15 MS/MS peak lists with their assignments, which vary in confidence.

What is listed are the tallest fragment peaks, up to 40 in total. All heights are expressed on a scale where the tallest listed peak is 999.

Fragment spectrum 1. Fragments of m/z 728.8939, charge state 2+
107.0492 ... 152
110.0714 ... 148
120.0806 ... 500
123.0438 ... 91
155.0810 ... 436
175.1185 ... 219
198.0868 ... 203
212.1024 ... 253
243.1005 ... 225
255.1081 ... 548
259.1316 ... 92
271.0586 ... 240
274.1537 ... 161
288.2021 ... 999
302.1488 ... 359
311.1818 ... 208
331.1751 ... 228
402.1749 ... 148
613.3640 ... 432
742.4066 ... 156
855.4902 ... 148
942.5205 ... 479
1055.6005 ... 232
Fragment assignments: 175.1185 [y1 +R], 288.2021 [y2 +L], 613.3640 [y5 +PLD], 742.4066 [y6 +E], 855.4902 [y7 +I], 942.5205 [y8 +S], 1055.6005 [y9 +L], 198.0868 [b2 +(+43.01)-GP], 255.1081 [b3 +G], 402.1749 [b4 +F], 155.0810 [int. PG], 302.1488 [int. PGF], 120.0806 [F immonium]
What it could be:
  (+43.01)-GPGFLSIEPLDLR (confidence 0.80)
Measured neutral mass: 1455.773 Da

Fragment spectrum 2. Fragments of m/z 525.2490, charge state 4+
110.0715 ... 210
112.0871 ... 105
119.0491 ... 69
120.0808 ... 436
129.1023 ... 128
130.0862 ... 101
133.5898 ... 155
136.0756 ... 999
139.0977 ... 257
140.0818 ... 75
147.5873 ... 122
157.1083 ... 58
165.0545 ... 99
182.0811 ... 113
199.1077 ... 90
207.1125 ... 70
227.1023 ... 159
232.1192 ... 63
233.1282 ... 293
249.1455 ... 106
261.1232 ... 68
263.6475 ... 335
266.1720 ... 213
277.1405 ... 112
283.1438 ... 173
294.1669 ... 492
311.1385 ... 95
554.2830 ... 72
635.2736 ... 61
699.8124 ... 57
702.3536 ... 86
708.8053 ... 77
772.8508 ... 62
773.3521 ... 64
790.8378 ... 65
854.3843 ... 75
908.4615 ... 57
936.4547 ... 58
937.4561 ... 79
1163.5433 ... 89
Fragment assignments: 772.8508 [y12^2], 854.3843 [y13^2 +Y], 294.1669 [b2 +RH], 147.5873 [b2^2], 554.2830 [b4 +PY], 129.1023 [y1-H2O], 130.0862 [y1-NH3], 277.1405 [b2-NH3], 266.1720 [a2], 233.1282 [int. PY-CO], 261.1232 [int. PY], 283.1438 [int. YF-CO], 311.1385 [int. YF], 110.0715 [H immonium], 112.0871 [R-NH3 immonium], 120.0808 [F immonium], 136.0756 [Y immonium], 773.3521 [y12^2 isotope]
What it could be:
  RHPYFYAPELLYYAEK with a calcium ion in place of two protons (+37.947 Da); the site is not settled (confidence 0.40)
Measured neutral mass: 2096.967 Da

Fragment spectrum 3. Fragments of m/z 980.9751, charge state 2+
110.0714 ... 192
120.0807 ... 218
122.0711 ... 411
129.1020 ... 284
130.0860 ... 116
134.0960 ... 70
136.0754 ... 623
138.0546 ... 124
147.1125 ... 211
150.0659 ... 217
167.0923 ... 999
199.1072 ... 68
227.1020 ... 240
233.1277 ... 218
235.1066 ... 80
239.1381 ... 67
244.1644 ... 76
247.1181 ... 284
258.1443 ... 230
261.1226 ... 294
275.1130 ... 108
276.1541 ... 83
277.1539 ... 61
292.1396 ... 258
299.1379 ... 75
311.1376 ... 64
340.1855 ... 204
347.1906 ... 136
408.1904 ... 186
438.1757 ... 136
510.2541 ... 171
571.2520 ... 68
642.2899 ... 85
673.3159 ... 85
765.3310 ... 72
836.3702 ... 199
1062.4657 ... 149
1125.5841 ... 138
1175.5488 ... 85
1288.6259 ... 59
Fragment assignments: 147.1125 [y1 +K], 276.1541 [y2 +E], 347.1906 [y3 +A], 510.2541 [y4 +Y], 673.3159 [y5 +Y], 1125.5841 [y9], 292.1396 [b2 +H(+57.02)P], 765.3310 [b5 +YFY], 836.3702 [b6 +A], 1062.4657 [b8 +PE], 1175.5488 [b9 +L], 1288.6259 [b10 +L], 129.1020 [y1-H2O], 130.0860 [y1-NH3], 258.1443 [y2-H2O], 167.0923 [a1], 199.1072 [int. PE-CO], 227.1020 [int. PE], 233.1277 [int. PY-CO], 235.1066 [int. YA], 261.1226 [int. PY], 277.1539 [int. LY], 311.1376 [int. YF], 340.1855 [int. PEL], 408.1904 [int. PYF], 571.2520 [int. PYFY], 642.2899 [int. PYFYA], 110.0714 [H immonium], 120.0807 [F immonium], 136.0754 [Y immonium]
What it could be:
  H(+57.02)PYFYAPELLYYAEK (confidence 0.65)
Measured neutral mass: 1959.936 Da

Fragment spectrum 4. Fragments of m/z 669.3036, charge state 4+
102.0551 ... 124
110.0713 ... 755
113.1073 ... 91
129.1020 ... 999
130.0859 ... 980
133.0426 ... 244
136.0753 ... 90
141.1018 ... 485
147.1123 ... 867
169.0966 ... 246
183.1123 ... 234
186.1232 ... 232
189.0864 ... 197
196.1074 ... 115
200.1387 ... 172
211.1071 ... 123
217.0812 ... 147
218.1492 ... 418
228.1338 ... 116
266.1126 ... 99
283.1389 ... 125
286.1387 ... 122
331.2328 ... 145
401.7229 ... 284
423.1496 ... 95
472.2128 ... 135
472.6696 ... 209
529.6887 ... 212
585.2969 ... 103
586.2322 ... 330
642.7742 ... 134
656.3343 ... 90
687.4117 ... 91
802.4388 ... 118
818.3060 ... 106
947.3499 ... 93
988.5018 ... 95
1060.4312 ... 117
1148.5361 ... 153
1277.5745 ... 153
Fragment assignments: 147.1123 [y1 +K], 218.1492 [y2 +A], 331.2328 [y3 +L], 687.4117 [y6 +RAE], 802.4388 [y7 +D], 401.7229 [y7^2], 988.5018 [y9 +AD], 1148.5361 [y10 +C(+57.02)], 1277.5745 [y11 +E], 228.1338 [b2 +IN], 586.2322 [b9^2], 642.7742 [b10^2 +L], 129.1020 [y1-H2O], 130.0859 [y1-NH3], 211.1071 [b2-NH3], 200.1387 [a2], 286.1387 [int. GDL], 472.2128 [int. DRAE], 102.0551 [E immonium], 110.0713 [H immonium], 133.0426 [C(cam) immonium]
What it could be:
  INKEC(+57.02)C(+57.02)H(+57.02)GDLLEC(+57.02)ADDRAELAK (confidence 0.40)
  INKE(+57.02)C(+57.02)C(+57.02)HGDLLEC(+57.02)ADDRAELAK (confidence 0.10)
  INK(+57.02)EC(+57.02)C(+57.02)HGDLLEC(+57.02)ADDRAELAK (confidence 0.10)
  INKEC(+57.02)C(+57.02)HGD(+57.02)LLEC(+57.02)ADDRAELAK (confidence 0.10)
Localization is not certain.
Measured neutral mass: 2673.185 Da

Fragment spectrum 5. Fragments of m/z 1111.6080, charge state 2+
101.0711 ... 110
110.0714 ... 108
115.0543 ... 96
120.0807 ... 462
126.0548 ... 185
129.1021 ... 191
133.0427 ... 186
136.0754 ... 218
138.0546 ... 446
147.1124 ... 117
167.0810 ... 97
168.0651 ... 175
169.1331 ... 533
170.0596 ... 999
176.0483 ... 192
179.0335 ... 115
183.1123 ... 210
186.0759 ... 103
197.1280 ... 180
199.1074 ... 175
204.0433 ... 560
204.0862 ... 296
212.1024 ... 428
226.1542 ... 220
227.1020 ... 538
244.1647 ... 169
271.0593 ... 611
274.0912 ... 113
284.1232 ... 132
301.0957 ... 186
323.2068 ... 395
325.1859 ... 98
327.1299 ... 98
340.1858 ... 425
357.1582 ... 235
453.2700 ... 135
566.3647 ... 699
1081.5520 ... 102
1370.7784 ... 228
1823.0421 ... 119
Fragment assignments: 147.1124 [y1 +K], 244.1647 [y2 +P], 566.3647 [y5 +PPK], 1370.7784 [y13], 1823.0421 [y17], 204.0433 [b1 +(+43.01)-C(+57.02)], 301.0957 [b2 +P], 129.1021 [y1-H2O], 226.1542 [y2-H2O], 176.0483 [a1], 212.1024 [int. GGP], 323.2068 [int. PPK], 325.1859 [int. LGGP], 340.1858 [int. PEL], 453.2700 [int. PELL], 120.0807 [F immonium], 133.0427 [C(cam) immonium]
What it could be:
  (+43.01)-C(+57.02)PVPELLGGPSVFIFPPKPK (confidence 0.40)
Measured neutral mass: 2221.201 Da

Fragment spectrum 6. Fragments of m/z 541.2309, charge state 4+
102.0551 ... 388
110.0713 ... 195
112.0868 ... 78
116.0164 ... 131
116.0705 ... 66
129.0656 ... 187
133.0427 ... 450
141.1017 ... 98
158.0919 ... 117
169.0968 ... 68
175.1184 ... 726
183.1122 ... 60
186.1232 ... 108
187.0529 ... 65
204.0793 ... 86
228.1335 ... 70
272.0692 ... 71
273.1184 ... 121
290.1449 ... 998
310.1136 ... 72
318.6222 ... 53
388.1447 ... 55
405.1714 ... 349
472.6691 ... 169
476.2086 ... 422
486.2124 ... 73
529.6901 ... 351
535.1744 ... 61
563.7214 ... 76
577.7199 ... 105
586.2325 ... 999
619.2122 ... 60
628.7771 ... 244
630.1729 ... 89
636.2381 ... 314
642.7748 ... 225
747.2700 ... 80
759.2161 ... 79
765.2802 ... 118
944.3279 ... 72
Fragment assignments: 175.1184 [y1 +R], 290.1449 [y2 +D], 405.1714 [y3 +D], 476.2086 [y4 +A], 636.2381 [y5 +C(+57.02)], 318.6222 [y5^2], 765.2802 [y6 +E], 586.2325 [b9^2], 642.7748 [b10^2 +L], 158.0919 [y1-NH3], 273.1184 [y2-NH3], 388.1447 [y3-NH3], 619.2122 [y5-NH3], 747.2700 [y6-H2O], 577.7199 [b9-NH3^2], 310.1136 [int. HGD], 102.0551 [E immonium], 110.0713 [H immonium], 112.0868 [R-NH3 immonium], 133.0427 [C(cam) immonium]
What it could be:
  (+57.02)-INKEC(+57.02)C(+57.02)HGDLLEC(+57.02)ADDR (confidence 0.50)
  INKEC(+57.02)C(+57.02)H(+57.02)GDLLEC(+57.02)ADDR (confidence 0.15)
Localization is not certain.
Measured neutral mass: 2160.894 Da

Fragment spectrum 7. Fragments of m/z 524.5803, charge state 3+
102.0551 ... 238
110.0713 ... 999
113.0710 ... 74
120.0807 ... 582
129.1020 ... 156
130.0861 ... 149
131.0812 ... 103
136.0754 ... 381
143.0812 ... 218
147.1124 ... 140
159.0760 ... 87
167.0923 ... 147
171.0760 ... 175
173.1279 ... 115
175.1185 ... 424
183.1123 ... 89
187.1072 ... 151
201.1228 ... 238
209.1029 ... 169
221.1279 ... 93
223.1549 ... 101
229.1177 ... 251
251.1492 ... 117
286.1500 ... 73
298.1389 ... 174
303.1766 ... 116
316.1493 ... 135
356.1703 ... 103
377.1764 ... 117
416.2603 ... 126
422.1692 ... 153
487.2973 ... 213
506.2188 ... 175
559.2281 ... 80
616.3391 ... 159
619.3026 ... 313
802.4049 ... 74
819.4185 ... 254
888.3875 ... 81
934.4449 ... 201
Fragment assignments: 147.1124 [y1 +K], 422.1692 [y3 +C(+57.02)D], 559.2281 [y4 +H], 888.3875 [y7 +SEL], 159.0760 [b2 +GT], 377.1764 [b4 +FA], 129.1020 [y1-H2O], 130.0861 [y1-NH3], 131.0812 [a2], 102.0551 [E immonium], 110.0713 [H immonium], 120.0807 [F immonium]
What it could be:
  GTFAH(+57.02)LSELHC(+57.02)DK (confidence 0.40)
Measured neutral mass: 1570.719 Da

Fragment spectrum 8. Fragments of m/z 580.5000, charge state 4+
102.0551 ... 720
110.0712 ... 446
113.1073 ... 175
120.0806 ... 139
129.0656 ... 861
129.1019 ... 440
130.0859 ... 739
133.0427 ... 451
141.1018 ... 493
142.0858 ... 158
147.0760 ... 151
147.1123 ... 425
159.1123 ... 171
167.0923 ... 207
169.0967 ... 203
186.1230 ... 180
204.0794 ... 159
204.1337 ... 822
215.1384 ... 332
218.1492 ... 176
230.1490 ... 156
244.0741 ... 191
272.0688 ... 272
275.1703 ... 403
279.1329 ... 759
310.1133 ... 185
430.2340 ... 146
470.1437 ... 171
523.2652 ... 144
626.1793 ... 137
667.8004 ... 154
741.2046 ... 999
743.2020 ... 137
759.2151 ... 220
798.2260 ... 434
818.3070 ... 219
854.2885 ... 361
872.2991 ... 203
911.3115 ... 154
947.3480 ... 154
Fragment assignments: 147.1123 [y1 +K], 218.1492 [y2 +A], 430.2340 [y7^2], 523.2652 [y9^2 +AD], 667.8004 [y11^2 +EC(+57.02)], 759.2151 [b6], 872.2991 [b7 +L], 129.1019 [y1-H2O], 130.0859 [y1-NH3], 272.0688 [b2-H2O], 626.1793 [b5-H2O], 741.2046 [b6-H2O], 854.2885 [b7-H2O], 102.0551 [a1], 310.1133 [int. HGD], 470.1437 [int. C(+57.02)HGD], 110.0712 [H immonium], 133.0427 [C(cam) immonium]
What it could be:
  EC(+57.02)C(+57.02)HGDLLEC(+57.02)ADDRAE(+57.02)LAK (confidence 0.20)
  EC(+57.02)C(+57.02)HGDLLEC(+57.02)ADD(+57.02)RAELAK (confidence 0.15)
Localization is not certain.
Measured neutral mass: 2317.971 Da

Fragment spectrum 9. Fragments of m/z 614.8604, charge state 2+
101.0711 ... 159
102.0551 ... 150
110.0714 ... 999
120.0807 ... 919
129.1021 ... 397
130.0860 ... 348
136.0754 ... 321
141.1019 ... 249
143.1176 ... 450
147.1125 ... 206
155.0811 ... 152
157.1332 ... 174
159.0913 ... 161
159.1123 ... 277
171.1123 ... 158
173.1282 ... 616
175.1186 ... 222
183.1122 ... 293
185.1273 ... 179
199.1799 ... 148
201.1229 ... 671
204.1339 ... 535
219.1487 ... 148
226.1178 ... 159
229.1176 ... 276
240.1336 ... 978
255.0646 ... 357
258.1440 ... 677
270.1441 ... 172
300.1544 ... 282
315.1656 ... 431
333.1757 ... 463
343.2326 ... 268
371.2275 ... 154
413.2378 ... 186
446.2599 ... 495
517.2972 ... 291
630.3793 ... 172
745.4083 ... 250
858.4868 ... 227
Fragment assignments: 147.1125 [y1 +K], 333.1757 [y2 +E(+57.02)], 446.2599 [y3 +L], 517.2972 [y4 +A], 630.3793 [y5 +L], 745.4083 [y6 +D], 858.4868 [y7 +L], 201.1229 [b2 +LS], 258.1440 [b3 +G], 371.2275 [b4 +L], 129.1021 [y1-H2O], 130.0860 [y1-NH3], 315.1656 [y2-H2O], 183.1122 [b2-H2O], 240.1336 [b3-H2O], 173.1282 [a2], 343.2326 [a4], 143.1176 [int. GL-CO], 157.1332 [int. LA-CO], 171.1123 [int. GL], 185.1273 [int. LA], 229.1176 [int. LD], 300.1544 [int. LE(+57.02)], 413.2378 [int. LDLA]
What it could be:
  LSGLLDLALE(+57.02)K (confidence 0.75)
Measured neutral mass: 1227.706 Da

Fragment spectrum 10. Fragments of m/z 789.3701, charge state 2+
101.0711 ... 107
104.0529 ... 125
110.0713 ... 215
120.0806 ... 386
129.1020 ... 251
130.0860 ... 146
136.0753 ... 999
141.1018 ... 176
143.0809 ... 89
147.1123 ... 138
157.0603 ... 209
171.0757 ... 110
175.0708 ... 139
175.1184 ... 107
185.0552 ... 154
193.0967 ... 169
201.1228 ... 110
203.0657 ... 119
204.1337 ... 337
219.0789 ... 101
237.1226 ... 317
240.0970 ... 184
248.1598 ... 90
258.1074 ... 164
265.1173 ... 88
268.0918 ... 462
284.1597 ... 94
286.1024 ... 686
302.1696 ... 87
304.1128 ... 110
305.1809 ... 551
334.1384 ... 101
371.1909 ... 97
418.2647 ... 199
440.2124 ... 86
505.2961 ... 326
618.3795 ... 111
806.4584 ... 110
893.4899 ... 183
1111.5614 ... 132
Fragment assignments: -
What it could be: unknown
Measured neutral mass: 1576.726 Da

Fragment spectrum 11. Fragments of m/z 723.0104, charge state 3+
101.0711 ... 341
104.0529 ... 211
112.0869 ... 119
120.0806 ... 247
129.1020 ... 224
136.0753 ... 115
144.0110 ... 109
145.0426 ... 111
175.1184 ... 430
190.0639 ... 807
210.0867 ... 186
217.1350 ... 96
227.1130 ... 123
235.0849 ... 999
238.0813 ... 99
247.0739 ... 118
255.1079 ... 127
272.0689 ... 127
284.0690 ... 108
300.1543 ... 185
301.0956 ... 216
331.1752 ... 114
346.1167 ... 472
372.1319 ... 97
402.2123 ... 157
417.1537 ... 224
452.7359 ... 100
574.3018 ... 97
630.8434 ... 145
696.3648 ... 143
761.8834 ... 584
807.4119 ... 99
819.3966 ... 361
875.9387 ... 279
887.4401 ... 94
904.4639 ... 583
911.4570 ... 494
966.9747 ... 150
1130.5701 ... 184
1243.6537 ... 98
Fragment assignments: 175.1184 [y1 +R], 807.4119 [y7], 904.4639 [y8 +P], 452.7359 [y8^2], 574.3018 [y10^2 +SR], 630.8434 [y11^2 +I], 696.3648 [y12^2 +M], 761.8834 [y13^2 +M], 819.3966 [y14^2 +D], 875.9387 [y15^2 +L], 911.4570 [y16^2 +A], 346.1167 [b2 +(+57.02)-C(+57.02)Q], 417.1537 [b3 +A], 402.2123 [y3-NH3], 887.4401 [y8-NH3], 1130.5701 [y10-NH3], 1243.6537 [y11-NH3], 966.9747 [y17-NH3^2], 190.0639 [a1], 247.0739 [int. DM], 300.1543 [int. ALD], 101.0711 [Q immonium], 104.0529 [M immonium], 112.0869 [R-NH3 immonium], 120.0806 [F immonium]
What it could be:
  (+57.02)-C(+57.02)QALDMMISRPPGFSPFR (confidence 0.70)
Measured neutral mass: 2166.009 Da

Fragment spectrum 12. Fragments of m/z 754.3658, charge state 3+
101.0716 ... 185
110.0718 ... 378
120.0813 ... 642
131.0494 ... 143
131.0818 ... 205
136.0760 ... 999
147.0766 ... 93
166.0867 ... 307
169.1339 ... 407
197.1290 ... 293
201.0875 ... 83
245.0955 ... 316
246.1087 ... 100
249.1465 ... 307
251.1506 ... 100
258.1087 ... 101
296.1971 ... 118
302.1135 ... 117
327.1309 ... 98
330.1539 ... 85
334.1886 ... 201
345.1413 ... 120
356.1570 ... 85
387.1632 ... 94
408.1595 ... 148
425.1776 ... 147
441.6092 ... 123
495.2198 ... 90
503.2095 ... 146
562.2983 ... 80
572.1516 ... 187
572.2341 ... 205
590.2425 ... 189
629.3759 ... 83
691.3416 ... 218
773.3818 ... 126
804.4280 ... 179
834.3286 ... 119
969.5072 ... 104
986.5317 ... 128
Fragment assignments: 166.0867 [y1 +F], 773.3818 [y6], 969.5072 [y8 +PV], 246.1087 [b2 +(+57.02)-TS], 503.2095 [b4 +QE], 590.2425 [b5 +S], 834.3286 [b7 +PM(+15.99)], 356.1570 [b3-H2O], 572.2341 [b5-H2O], 131.0818 [a1], 169.1339 [int. PV-CO], 197.1290 [int. PV], 245.0955 [int. PM(+15.99)], 251.1506 [int. HL], 258.1087 [int. QE], 296.1971 [int. PVV], 327.1309 [int. SQE-H2O], 334.1886 [int. PVH], 345.1413 [int. SQE], 408.1595 [int. PM(+15.99)Y], 495.2198 [int. HLDE], 562.2983 [int. PVHLD], 629.3759 [int. PVVPVH], 691.3416 [int. PVHLDE], 101.0716 [Q immonium], 110.0718 [H immonium], 120.0813 [F immonium], 136.0760 [Y immonium]
What it could be:
  (+57.02)-TSQESPM(+15.99)YPVVPVHLDEIF (confidence 0.40)
Measured neutral mass: 2260.076 Da

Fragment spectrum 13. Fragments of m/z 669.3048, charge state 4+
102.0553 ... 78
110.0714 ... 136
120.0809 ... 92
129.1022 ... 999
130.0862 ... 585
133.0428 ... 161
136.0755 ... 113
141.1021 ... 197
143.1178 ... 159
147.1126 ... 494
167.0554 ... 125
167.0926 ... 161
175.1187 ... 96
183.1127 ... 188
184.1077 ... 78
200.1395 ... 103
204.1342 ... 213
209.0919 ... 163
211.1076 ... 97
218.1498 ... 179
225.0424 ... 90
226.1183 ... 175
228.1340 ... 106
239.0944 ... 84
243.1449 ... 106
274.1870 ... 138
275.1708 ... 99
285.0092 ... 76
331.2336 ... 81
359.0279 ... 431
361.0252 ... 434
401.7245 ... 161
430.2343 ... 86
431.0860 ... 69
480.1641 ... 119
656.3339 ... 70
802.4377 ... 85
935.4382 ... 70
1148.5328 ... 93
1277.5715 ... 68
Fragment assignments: 147.1126 [y1 +K], 218.1498 [y2 +A], 331.2336 [y3 +L], 802.4377 [y7], 401.7245 [y7^2], 1148.5328 [y10 +C(+57.02)AD], 1277.5715 [y11 +E], 935.4382 [y16^2], 228.1340 [b2 +IN], 129.1022 [y1-H2O], 130.0862 [y1-NH3], 211.1076 [b2-NH3], 200.1395 [a2], 102.0553 [E immonium], 110.0714 [H immonium], 133.0428 [C(cam) immonium]
What it could be:
  INKEC(+57.02)C(+57.02)H(+57.02)GDLLEC(+57.02)ADDRAELAK (confidence 0.25)
  INKEC(+57.02)C(+57.02)HGD(+57.02)LLEC(+57.02)ADDRAELAK (confidence 0.05)
Localization is not certain.
Measured neutral mass: 2673.190 Da

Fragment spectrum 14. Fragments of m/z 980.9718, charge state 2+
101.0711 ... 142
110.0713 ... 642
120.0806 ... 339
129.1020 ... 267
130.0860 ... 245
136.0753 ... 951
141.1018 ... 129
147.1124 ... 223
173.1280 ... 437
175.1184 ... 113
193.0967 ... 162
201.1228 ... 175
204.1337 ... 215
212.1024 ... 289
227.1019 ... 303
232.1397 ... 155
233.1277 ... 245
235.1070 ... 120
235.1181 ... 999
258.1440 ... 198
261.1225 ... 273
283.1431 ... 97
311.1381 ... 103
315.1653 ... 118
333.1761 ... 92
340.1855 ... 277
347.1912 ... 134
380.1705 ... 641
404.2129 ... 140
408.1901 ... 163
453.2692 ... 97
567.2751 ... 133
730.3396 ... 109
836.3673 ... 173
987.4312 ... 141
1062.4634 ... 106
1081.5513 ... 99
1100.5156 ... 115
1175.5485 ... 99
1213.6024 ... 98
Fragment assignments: 147.1124 [y1 +K], 333.1761 [y2 +E(+57.02)], 404.2129 [y3 +A], 567.2751 [y4 +Y], 730.3396 [y5 +Y], 235.1181 [b2 +HP], 129.1020 [y1-H2O], 130.0860 [y1-NH3], 315.1653 [y2-H2O], 380.1705 [b3-H2O], 987.4312 [b8-H2O], 1100.5156 [b9-H2O], 1213.6024 [b10-H2O], 227.1019 [int. PE], 233.1277 [int. PY-CO], 235.1070 [int. YA], 261.1225 [int. PY], 283.1431 [int. YF-CO], 311.1381 [int. YF], 340.1855 [int. PEL], 408.1901 [int. PYF], 453.2692 [int. PELL], 110.0713 [H immonium], 120.0806 [F immonium], 136.0753 [Y immonium]
What it could be:
  HPYFYAPELLYYAE(+57.02)K (confidence 0.40)
Measured neutral mass: 1959.929 Da

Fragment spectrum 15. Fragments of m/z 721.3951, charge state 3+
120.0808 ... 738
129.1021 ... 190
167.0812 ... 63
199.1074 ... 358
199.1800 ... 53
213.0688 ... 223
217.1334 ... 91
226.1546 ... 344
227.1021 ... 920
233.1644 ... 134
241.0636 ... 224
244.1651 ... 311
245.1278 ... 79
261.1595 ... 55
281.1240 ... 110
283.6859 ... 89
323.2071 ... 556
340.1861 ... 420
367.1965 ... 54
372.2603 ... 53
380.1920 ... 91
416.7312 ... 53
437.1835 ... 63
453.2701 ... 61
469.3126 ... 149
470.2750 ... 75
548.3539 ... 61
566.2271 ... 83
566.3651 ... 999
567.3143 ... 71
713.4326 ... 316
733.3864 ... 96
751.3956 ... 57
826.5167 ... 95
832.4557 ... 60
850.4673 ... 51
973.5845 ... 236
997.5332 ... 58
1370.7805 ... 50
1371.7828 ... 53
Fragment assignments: 244.1651 [y2 +PK], 372.2603 [y3 +K], 469.3126 [y4 +P], 566.3651 [y5 +P], 283.6859 [y5^2], 713.4326 [y6 +F], 826.5167 [y7 +I], 973.5845 [y8 +F], 1370.7805 [y13], 241.0636 [b2 +C(+39.99)P], 437.1835 [b4 +VP], 566.2271 [b5 +E], 129.1021 [y1-H2O], 226.1546 [y2-H2O], 213.0688 [a2], 199.1074 [int. PE-CO], 217.1334 [int. FP-CO], 227.1021 [int. PE], 233.1644 [int. FI-CO], 245.1278 [int. FP], 261.1595 [int. FI], 323.2071 [int. PPK], 340.1861 [int. PEL], 453.2701 [int. PELL], 470.2750 [int. FPPK], 567.3143 [int. PELLGG], 120.0808 [F immonium], 1371.7828 [y13 isotope]
What it could be:
  C(+39.99)PVPELLGGPSVFIFPPKPK (confidence 0.75)
Measured neutral mass: 2161.163 Da

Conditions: Taxonomy: Rattus norvegicus. The digestion used trypsin.